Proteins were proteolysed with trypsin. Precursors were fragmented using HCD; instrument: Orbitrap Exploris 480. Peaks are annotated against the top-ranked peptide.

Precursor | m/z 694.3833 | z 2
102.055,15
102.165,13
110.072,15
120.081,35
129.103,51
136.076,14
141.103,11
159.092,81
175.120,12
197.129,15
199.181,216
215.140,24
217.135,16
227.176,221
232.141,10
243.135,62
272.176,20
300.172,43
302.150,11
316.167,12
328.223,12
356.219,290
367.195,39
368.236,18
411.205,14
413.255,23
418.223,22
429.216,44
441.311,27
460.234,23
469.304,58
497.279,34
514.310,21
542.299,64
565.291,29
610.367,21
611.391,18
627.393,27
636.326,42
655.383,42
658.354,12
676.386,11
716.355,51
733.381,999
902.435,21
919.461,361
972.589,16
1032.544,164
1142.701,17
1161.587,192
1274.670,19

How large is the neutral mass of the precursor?
1386.752 Da, calculated as (m/z − 1.00728) × 2.

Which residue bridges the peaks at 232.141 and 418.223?
The two peaks differ by 186.082; this matches tryptophan (W), residue mass 186.079.

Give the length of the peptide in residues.
The peptide is 11 residues long.

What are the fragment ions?
102.06 imm(E), 120.08 imm(F), 159.09 imm(W), 199.18 a2, 215.14 int. LE-CO, 227.18 b2, 232.14 y2, 243.14 int. LE, 272.18 int. LW-CO, 300.17 int. LW, 316.17 int. PAF, 328.22 a3, 356.22 b3, 367.20 y6++, 411.21 int. ELW-H2O, 418.22 y3, 429.22 int. ELW, 441.31 a4, 460.23 y7++, 469.30 b4, 542.30 int. LELW, 565.29 y4, 627.39 a5, 636.33 y5, 655.38 b5, 716.36 y6-NH3, 733.38 y6, 902.44 y7-NH3, 919.46 y7, 1032.54 y8, 1161.59 y9, 1274.67 y10

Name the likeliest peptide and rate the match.
LLELWPAFWRG
Conf.: very strong